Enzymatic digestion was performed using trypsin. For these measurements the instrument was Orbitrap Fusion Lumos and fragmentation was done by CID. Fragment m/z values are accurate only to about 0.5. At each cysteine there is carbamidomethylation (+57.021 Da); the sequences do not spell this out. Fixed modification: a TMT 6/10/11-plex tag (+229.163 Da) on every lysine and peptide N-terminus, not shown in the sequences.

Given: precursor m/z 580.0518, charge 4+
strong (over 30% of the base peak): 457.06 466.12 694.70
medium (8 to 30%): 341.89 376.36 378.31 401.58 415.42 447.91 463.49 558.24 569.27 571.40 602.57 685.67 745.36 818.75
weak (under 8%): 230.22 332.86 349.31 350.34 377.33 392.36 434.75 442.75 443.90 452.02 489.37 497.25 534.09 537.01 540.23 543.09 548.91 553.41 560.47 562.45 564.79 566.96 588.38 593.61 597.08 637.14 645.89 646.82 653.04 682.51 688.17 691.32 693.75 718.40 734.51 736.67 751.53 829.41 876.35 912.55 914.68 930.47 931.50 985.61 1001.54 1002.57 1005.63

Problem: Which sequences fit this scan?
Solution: VHTDFTPSPYDHDSLK (high)

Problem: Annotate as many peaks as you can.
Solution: {"376.36": "y1", "489.37": "y2", "691.32": "y4", "602.57": "y8++", "645.89": "y9++", "694.70": "y10++", "463.49": "y10+++", "818.75": "y12++", "682.51": "b4", "341.89": "b4++", "829.41": "b5", "415.42": "b5++", "930.47": "b6", "466.12": "b2 or b6++", "558.24": "b8++ or y3-H2O", "685.67": "y10-H2O++ or y10-NH3++", "745.36": "b11++ or y11++", "931.50": "b6 iso1"}

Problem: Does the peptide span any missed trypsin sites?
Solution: No.